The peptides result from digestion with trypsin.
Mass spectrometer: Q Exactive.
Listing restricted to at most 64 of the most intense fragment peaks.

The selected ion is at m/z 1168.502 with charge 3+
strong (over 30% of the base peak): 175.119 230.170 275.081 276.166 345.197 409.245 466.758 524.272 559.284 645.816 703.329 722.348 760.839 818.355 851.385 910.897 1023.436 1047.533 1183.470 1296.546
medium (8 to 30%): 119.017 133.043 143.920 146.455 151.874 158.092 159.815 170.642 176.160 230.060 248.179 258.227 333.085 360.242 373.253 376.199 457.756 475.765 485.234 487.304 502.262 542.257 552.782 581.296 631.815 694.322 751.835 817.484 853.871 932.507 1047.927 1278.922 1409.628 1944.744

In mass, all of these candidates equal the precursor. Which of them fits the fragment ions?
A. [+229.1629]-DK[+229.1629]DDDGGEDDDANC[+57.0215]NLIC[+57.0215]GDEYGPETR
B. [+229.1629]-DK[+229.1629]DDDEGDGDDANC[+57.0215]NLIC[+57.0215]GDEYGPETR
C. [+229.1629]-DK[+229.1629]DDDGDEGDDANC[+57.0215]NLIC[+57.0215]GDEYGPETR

[+229.1629]-DK[+229.1629]DDDGGEDDDANC[+57.0215]NLIC[+57.0215]GDEYGPETR, listed as A.

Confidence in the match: very strong, 99%
Peak labels:
y1+ +R	175.119
y2+ +T	276.166
y4+ +PE	502.262
y5+ +G	559.284
y6+ +Y	722.348
y7+ +E	851.385
y9+ +GD	1023.436
y10+ +C[+57.0215]	1183.470
y11+ +I	1296.546
y12+ +L	1409.628
b1+ +[+229.1629]-D	345.197
b3+ +K[+229.1629]D	817.484
b3++	409.245
b4+ +D	932.507
b4++	466.758
b5+ +D	1047.533
b5++	524.272
b6++ +G	552.782
b7++ +G	581.296
b8++ +E	645.816
b9++ +D	703.329
b10++ +D	760.839
b11++ +D	818.355
b12++ +A	853.871
b13++ +N	910.897
b15++ +C[+57.0215]N	1047.927
y1-NH3+	158.092
y4-NH3+	485.234
y5-NH3+	542.257
b4-H2O++	457.756
b9-H2O++	694.322
b10-H2O++	751.835
internal NC[+57.0215]	275.081
internal C[+57.0215]GD	333.085
immonium C(cam)	133.043
cleaved tag	230.170